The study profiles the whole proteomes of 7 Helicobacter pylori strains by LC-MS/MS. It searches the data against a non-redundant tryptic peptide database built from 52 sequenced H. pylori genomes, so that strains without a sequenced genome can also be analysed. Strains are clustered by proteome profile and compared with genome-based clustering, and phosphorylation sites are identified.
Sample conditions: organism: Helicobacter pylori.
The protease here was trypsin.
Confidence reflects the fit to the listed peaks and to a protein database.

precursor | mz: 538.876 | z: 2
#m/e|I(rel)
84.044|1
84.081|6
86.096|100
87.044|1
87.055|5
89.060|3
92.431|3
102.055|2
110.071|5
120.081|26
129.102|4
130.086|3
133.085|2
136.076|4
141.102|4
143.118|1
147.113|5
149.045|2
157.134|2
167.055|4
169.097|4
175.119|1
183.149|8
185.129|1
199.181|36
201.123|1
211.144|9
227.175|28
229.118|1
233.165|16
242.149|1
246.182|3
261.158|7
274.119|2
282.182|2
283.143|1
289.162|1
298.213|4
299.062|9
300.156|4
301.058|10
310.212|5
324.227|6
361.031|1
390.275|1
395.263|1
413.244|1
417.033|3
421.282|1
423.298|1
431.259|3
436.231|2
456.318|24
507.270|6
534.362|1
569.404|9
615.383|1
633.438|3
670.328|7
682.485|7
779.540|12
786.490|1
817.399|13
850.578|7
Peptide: LLAPILPLVK, almost certain
PTMs: none; Chemical formula: C54H97N11O11; Intensity explained: 66%; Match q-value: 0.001; Observed mass: 1075.737 Da; Order not shown by the fragments: P7-L8
Identified fragments:
ion	m/z
imm. L/I	86.096
a2	199.181
b2	227.175
y4	456.318
y7	779.540
PI internal	211.144
y5	569.404
PI-CO internal	183.149
y6	682.485
y8	850.578
imm. K-NH3	84.081
PIL internal	324.227
y1	147.113
PLV internal	310.212
y1-H2O	129.102
AP internal	169.097
b3	298.213
AP-CO internal	141.102
y2	246.182
y1-NH3	130.086
PILPLV internal	633.438
LAP internal	282.182
LA-CO internal	157.134
LA internal	185.129
PILP internal	421.282
LPLV internal	423.298
b4	395.263
PILPL internal	534.362
y7(2+)	390.275